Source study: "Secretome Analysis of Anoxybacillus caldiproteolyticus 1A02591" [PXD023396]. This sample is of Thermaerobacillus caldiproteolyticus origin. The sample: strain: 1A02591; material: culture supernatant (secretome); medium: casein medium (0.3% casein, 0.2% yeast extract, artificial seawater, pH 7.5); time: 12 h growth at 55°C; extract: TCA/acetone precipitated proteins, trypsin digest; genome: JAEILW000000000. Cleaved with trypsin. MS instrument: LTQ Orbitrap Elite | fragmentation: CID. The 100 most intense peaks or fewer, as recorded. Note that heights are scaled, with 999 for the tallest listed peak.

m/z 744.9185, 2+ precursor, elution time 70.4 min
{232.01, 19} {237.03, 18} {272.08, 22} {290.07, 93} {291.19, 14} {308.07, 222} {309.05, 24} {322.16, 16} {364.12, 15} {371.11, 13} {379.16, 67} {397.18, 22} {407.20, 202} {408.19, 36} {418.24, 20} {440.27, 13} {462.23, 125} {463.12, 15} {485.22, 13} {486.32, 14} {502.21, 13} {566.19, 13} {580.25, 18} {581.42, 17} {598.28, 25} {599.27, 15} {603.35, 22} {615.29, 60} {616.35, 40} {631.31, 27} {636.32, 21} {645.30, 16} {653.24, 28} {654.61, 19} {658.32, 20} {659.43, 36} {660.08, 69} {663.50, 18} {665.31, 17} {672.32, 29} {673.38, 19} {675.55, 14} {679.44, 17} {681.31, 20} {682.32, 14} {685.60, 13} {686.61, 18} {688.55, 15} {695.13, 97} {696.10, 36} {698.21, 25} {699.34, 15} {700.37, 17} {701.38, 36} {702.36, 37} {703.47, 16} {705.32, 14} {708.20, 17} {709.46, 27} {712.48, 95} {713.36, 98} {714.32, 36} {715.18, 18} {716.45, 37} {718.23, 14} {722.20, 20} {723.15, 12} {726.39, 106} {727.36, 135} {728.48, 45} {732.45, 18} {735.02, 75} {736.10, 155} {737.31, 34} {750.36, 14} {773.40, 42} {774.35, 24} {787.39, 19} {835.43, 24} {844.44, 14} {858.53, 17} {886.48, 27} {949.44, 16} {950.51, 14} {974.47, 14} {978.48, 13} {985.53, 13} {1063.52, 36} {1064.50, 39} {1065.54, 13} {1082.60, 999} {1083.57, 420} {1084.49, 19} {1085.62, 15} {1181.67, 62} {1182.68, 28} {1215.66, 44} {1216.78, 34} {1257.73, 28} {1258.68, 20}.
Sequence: AVHVPVIAAGGIGDGR, 0.99
Calculated monoisotopic mass: 1487.8209 Da
Precursor mass error: +1.1 ppm
Share of listed intensity explained: 28%
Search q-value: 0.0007
Organism: Thermaerobacillus caldiproteolyticus
Measured neutral mass: 1487.822 Da
Peak labels:
ion	m/z
b6	603.35
y7	631.31
y15-H2O++	700.37
y8	702.36
b7	716.45
y9	773.40
b9	858.53
y10	886.48
y11	985.53
y12-NH3	1065.54
y12	1082.60
b12	1085.62
y13	1181.67
y13 M+1	1182.68
b14	1257.73